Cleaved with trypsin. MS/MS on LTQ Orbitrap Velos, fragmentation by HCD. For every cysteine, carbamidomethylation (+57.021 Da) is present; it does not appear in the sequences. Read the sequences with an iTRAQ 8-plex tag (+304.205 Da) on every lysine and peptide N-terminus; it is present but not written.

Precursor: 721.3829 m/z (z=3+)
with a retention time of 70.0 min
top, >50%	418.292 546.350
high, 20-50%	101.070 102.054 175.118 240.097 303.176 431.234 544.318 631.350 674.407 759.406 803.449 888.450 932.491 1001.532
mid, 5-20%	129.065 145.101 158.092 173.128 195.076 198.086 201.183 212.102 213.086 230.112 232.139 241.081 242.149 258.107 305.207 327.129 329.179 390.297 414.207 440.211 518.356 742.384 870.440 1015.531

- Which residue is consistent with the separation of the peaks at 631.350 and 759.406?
  Spacing 128.056 -> glutamine (Q), residue mass 128.059.

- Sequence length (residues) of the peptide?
  16 residues in total.

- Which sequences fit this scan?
  LQQEETQLEQSIQAGR
ID confidence: 99%
Competing matches: none close

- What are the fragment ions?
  {"immonium Q": 101.070, "immonium E": 102.054, "int(AG)": 129.065, "y1-NH3": 158.092, "y1": 175.118, "int(TQ-H2O)": 212.102, "int(TQ)": 230.112, "y2": 232.139, "int(QE-H2O)": 240.097, "int(QL)": 242.149, "int(QE)": 258.107, "y3": 303.176, "tag ion": 305.207, "int(QSI)": 329.179, "a1": 390.297, "y4-NH3": 414.207, "b1": 418.292, "y4": 431.234, "a2": 518.356, "y5": 544.318, "b2": 546.350, "y6": 631.350, "b3": 674.407, "y7-NH3": 742.384, "y7": 759.406, "b4": 803.449, "y8-H2O": 870.440, "y8": 888.450, "b5": 932.491, "y9": 1001.532, "b6-H2O": 1015.531}

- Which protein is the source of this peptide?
  Epidermal growth factor receptor substrate 15-like 1 (Eps15l1, A0A8I6A726, Rattus norvegicus), residues 508 to 523.